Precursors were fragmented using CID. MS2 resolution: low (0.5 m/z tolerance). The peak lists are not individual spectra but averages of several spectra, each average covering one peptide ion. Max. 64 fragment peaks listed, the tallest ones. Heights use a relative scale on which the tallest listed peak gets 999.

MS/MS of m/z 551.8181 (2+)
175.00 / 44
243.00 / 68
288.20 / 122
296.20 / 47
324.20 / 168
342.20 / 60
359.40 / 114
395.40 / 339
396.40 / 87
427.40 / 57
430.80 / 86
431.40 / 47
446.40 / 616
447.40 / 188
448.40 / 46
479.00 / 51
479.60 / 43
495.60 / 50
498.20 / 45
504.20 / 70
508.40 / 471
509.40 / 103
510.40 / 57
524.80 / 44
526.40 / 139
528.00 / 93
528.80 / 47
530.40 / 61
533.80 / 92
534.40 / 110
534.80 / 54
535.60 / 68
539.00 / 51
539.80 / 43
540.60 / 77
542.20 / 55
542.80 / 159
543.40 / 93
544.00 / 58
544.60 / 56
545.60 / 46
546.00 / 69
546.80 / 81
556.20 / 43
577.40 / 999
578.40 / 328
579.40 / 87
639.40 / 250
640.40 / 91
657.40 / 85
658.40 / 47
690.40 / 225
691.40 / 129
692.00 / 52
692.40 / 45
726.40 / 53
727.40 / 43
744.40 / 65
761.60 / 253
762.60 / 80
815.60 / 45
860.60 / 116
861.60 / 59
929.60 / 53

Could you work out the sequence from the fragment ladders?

Precursor m/z 551.8181 at 2+ works out to 1101.622 Da neutral mass.

y ladder as read from the C-terminus, with water plus a proton (19.018) as the base:
y2 288.20: +269.18 = a gap, perhaps L/I + R
y3 359.40: +71.20 = A
y4 446.40: +87.00 = S
y5 577.40: +131.00 = M
y6 690.40: +113.00 = L/I
y7 761.60: +71.20 = A
y8 860.60: +99.00 = V
From the end of the y ladder to the whole peptide (MH+): 242.03 = a gap, perhaps E + L/I, or K/Q + N

b-ion series, N-terminus onward, starting at 1.007 (a proton):
b 526.40: +525.39 = a gap, left open
b 657.40: +131.00 = M
b 815.60: +158.20 = a gap, perhaps A + S, or G + T
Mass difference, last b ion to MH+ minus H2O: 269.02 = a gap, perhaps L/I + R

What the steps support is (242.03 Da)VALMSA(269.18 Da); they leave the rest open. Mass does not tell L from I, so L stands for either.

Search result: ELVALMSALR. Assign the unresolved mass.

The gap of 242.03 is EL, calculated 242.127.
The gap of 269.18 is LR, calculated 269.185.
Peptide mass: 1101.622 Da (calculated).

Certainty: confident, 99%
Fragment matches: y5 577.40 | y4 446.40 | b5-H2O 508.40 | b4-H2O 395.40 | y5 M+1 578.40 | y7 761.60 | b6-H2O 639.40 | y6 690.40 | y4 M+1 447.40 | b3-H2O 324.20 | precursor-H2O^2 542.80 | b5 526.40 | y6 M+1 691.40 | y2 288.20 | y8 860.60 | y3 359.40 | b5-H2O M+1 509.40 | b6-H2O M+1 640.40 | b4-H2O M+1 396.40 | y8^2 430.80 | b6 657.40 | y7 M+1 762.60 | y8 M+1 861.60 | b7-H2O 726.40 | b6 M+1 658.40 | b8 815.60